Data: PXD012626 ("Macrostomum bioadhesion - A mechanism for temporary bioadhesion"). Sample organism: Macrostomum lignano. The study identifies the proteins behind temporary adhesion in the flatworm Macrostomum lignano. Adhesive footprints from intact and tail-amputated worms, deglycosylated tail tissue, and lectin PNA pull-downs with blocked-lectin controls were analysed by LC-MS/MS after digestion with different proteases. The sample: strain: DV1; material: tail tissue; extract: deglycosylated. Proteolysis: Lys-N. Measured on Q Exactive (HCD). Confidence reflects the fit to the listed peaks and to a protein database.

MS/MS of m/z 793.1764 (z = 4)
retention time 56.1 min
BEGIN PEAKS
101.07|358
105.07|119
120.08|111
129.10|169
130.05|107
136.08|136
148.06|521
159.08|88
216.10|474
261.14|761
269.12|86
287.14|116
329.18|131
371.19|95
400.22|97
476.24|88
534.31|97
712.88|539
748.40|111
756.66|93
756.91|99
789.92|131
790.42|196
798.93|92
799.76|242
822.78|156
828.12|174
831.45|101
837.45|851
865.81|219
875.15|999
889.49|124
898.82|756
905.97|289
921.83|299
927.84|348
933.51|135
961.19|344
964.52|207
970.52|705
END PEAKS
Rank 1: KARNRLQAELEDATVDLERSTLLASQLE, probable
Modified residues: none
Elemental formula: C133H229N41O48
Calculated monoisotopic mass: 3168.6739 Da
Error: +0.8 ppm
Explained intensity: 77%
Bond coverage: 12 of 27
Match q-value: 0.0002
Order taken from the database: K1-E9, L10-D12, V15-D16, L17-T21
Marked peaks:
- 101.07: Q immonium
- 130.05: y1-H2O
- 148.06: y1
- 159.08: int AS
- 216.10: int SQ
- 261.14: y2
- 269.12: int ASQ-H2O
- 287.14: int ASQ
- 329.18: int SQL
- 371.19: y3-H2O
- 400.22: int LASQ
- 476.24: y4
- 534.31: b9^2
- 712.88: b12^2
- 748.40: b13^2
- 789.92: b14-H2O^2
- 790.42: b14-H2O^2+i
- 798.93: b14^2
- 799.76: b21^3
- 837.45: b22^3
- 875.15: b23^3
- 898.82: b24^3
- 905.97: b16^2
- 927.84: b25^3
- 970.52: b26^3